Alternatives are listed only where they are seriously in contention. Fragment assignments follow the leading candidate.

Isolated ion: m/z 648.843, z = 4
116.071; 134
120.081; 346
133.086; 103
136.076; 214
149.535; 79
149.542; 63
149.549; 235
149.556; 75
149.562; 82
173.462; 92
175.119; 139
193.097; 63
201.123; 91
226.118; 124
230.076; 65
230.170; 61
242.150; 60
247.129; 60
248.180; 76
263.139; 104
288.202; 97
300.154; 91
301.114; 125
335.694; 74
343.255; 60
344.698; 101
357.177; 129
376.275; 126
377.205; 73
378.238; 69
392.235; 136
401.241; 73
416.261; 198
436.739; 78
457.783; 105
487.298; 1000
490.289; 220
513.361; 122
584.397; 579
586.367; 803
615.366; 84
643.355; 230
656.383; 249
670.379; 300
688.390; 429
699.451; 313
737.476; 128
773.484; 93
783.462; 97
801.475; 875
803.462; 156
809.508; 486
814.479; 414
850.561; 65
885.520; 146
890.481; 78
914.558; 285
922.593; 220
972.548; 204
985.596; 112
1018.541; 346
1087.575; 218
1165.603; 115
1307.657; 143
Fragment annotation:
175.12  y1 +R
288.20  y2 +L
416.26  y3 +Q
487.30  y4 +A
586.37  y5 +V
699.45  y6 +L
814.48  y7 +D
885.52  y8 +A
972.55  y9 +S
1087.58  y10 +D
1307.66  y12 +GY
377.21  b1 +[TMT6plex]-M[Oxidation]
490.29  b2 +L
688.39  b4 +PT
801.48  b5 +I
914.56  b6 +I
985.60  b7 +A
670.38  b4-18
737.48  b5-64
783.46  b5-18
850.56  b6-64
773.48  a5
230.08  internal-DN
242.15  internal-QL
300.15  internal-IAD
301.11  internal-ADN
136.08  Imm-Y
230.17  whole tag
Ranked matches:
1. [TMT6plex]-M[Oxidation]LPTIIADNAGYDSADLVAQLR: firm
Molecular formula: C110[13C]4H187N28[15N]O37S; Intensity explained: 57%; Cleavages seen: 17 of 21; Taxon: Homo sapiens; Measured neutral mass: 2591.343 Da

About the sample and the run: This one is from Homo sapiens. Conditions of this sample: material: sperm from semen; clinical group: normal. Enzyme used for proteolysis: trypsin. Acquisition details: instrument Orbitrap Fusion, fragmentation HCD.